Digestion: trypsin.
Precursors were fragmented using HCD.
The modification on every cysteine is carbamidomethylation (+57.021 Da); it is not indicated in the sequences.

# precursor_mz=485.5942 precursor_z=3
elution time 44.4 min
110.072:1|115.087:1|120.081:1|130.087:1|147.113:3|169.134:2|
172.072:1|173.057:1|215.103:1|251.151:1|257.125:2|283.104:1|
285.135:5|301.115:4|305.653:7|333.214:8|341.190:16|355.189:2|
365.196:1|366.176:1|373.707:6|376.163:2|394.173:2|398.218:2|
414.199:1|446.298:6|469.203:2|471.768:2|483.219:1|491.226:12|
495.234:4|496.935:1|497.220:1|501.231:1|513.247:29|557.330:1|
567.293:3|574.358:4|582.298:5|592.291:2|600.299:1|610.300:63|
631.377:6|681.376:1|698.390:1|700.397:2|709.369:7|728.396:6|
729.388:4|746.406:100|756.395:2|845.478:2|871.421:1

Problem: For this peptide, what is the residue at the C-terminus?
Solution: Lysine (K).

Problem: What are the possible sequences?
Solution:
- FHLDPVN[Deamidated]GQISVK, 99%

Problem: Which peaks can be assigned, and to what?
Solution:
* 110.072 = immonium H
* 120.081 = immonium F
* 130.087 = y1-NH3
* 147.113 = y1
* 173.057 = N[Deamidated]G internal
* 215.103 = VN[Deamidated] internal
* 251.151 = HL internal
* 257.125 = b4(2+)
* 285.135 = b2
* 301.115 = N[Deamidated]GQ internal
* 305.653 = b5(2+)
* 333.214 = y3
* 355.189 = b6(2+)
* 365.196 = y7-NH3(2+)
* 366.176 = HLD internal
* 373.707 = y7(2+)
* 398.218 = b3
* 414.199 = N[Deamidated]GQI internal
* 446.298 = y4
* 471.768 = y9(2+)
* 495.234 = b4-H2O
* 513.247 = b4
* 557.330 = y5-NH3
* 574.358 = y5
* 592.291 = b5-H2O
* 610.300 = b5
* 631.377 = y6
* 681.376 = a6
* 709.369 = b6
* 728.396 = y7-H2O
* 746.406 = y7
* 845.478 = y8

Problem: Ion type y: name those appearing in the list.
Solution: y1, y3, y4, y5, y6, y7, y8 and y9.

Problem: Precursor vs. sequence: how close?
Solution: The error is +2.9 ppm relative to the theoretical m/z of 485.5928.

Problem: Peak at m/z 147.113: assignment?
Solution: The ion y1 gives the peak at m/z 147.113; it corresponds to the last residue (K), charge 1+.